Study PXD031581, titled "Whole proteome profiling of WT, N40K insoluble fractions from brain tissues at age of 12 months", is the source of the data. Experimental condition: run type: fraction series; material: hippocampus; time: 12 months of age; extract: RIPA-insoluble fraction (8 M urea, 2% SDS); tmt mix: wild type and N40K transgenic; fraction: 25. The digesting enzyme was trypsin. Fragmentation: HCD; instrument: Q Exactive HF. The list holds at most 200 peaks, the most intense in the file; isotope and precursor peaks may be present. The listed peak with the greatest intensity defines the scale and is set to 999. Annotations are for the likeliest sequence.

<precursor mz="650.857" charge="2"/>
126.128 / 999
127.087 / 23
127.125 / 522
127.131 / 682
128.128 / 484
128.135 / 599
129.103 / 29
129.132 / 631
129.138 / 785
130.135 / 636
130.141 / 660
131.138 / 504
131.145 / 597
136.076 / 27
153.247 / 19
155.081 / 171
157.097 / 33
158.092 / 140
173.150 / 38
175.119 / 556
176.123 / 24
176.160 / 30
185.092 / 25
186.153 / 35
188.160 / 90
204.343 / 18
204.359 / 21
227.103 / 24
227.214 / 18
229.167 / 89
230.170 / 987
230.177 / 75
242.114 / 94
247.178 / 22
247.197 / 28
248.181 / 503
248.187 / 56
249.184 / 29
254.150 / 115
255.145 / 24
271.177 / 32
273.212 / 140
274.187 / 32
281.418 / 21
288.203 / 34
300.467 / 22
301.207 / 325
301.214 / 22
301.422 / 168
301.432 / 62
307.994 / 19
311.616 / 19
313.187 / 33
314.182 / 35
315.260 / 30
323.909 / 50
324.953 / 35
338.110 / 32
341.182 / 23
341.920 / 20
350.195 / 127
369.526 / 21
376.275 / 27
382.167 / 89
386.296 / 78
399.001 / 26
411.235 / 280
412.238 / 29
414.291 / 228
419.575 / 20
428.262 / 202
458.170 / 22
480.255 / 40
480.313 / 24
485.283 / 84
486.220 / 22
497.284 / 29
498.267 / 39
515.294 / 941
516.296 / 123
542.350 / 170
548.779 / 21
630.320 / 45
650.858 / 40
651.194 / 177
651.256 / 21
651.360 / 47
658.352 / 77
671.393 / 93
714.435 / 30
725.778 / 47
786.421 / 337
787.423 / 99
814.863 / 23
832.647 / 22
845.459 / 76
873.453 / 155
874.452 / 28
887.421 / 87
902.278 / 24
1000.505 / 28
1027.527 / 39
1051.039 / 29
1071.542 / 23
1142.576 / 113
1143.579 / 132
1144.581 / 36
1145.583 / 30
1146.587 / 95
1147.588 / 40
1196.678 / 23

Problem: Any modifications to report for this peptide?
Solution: Yes. Mods: a TMT 6/10/11-plex tag on the N-terminus.

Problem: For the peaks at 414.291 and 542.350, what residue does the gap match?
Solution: Taking the difference yields 128.059, in agreement with glutamine (Q), residue mass 128.059.

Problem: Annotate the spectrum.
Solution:
| m/z | ion |
|---|---|
| 126.128 | reporter ion |
| 127.087 | int(PG-CO) |
| 127.125 | reporter ion |
| 127.131 | reporter ion |
| 128.128 | reporter ion |
| 128.135 | reporter ion |
| 129.103 | int(GV-CO) |
| 129.132 | reporter ion |
| 129.138 | reporter ion |
| 130.135 | reporter ion |
| 130.141 | reporter ion |
| 131.138 | reporter ion |
| 131.145 | reporter ion |
| 155.081 | int(PG) |
| 157.097 | int(GV) |
| 158.092 | y1-NH3 |
| 175.119 | y1 |
| 176.123 | y1 isotope |
| 185.092 | int(SP) |
| 230.170 | tag ion |
| 242.114 | int(SPG) |
| 254.150 | int(PGV) |
| 273.212 | a1 |
| 274.187 | y2 |
| 301.207 | b1 |
| 314.182 | y3-NH3 |
| 341.182 | int(SPGV) |
| 386.296 | a2 |
| 411.235 | y4-NH3 |
| 412.238 | y4-NH3 isotope |
| 414.291 | b2 |
| 428.262 | y4 |
| 486.220 | int(LQED) |
| 497.284 | y5-H2O |
| 498.267 | y5-NH3 |
| 515.294 | y5 |
| 516.296 | y5 isotope |
| 542.350 | b3 |
| 630.320 | y6 |
| 650.858 | p 2+ |
| 651.360 | p 2+ isotope |
| 671.393 | b4 |
| 786.421 | b5 |
| 787.423 | b5 isotope |
| 845.459 | a6 |
| 873.453 | b6 |
| 874.452 | b6 isotope |
| 887.421 | y8 |
| 1000.505 | y9 |
| 1027.527 | b8 |

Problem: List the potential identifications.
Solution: [+229.1629]-ALQEDSPGVR
Certainty: firm